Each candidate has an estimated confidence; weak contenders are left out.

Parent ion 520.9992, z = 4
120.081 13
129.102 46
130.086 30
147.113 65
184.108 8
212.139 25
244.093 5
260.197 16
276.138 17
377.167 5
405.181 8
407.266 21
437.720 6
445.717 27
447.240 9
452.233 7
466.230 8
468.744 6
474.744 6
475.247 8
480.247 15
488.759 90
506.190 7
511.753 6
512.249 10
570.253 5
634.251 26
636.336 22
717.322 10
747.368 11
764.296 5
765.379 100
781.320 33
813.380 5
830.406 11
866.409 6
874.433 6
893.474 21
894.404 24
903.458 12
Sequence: unassigned
Observed mass: 2079.968 Da

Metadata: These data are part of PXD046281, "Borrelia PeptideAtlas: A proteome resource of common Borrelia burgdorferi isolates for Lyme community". Sample origin: Borreliella burgdorferi. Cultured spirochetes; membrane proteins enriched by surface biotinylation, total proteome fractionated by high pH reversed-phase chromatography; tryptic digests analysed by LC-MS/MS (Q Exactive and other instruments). The sample: run type: fraction series; strain: B31-5A4; extract: total proteome, high pH reversed-phase fractionation; fraction: fraction 10.